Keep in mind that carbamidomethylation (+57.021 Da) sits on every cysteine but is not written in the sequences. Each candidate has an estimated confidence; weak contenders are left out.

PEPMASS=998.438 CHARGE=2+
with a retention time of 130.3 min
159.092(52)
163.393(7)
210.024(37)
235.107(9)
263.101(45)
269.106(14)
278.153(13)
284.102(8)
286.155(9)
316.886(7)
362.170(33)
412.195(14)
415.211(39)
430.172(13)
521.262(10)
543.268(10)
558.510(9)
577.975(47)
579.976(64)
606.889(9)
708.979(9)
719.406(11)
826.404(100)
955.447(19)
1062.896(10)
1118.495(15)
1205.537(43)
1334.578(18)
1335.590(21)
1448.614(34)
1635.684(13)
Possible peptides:
#1 FDVWNESYEPWQHMK (very strong, 99%)
Mods: none | Elemental formula: C93H122N22O26S | Share of listed intensity explained: 68% | Observed mass: 1994.861 Da | Residues the ladder does not order: F1-D2, P10-W11, M14-K15
Assigned peaks:
* 278.153 = y2
* 415.211 = y3
* 543.268 = y4
* 826.404 = y6
* 955.447 = y7
* 1118.495 = y8
* 1205.537 = y9
* 1334.578 = y10
* 1448.614 = y11
* 263.101 = b2
* 362.170 = b3
* 235.107 = a2
* 269.106 = HM internal
* 286.155 = VW internal
* 412.195 = PWQ internal
* 430.172 = WNE internal
* 159.092 = imm(W)
* 1335.590 = y10 13C

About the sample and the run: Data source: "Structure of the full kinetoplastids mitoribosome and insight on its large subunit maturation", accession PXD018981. The study covers Leishmania tarentolae and Trypanosoma cruzi cruzi. Proteolytic enzyme: trypsin. Spectrometer: Q Exactive.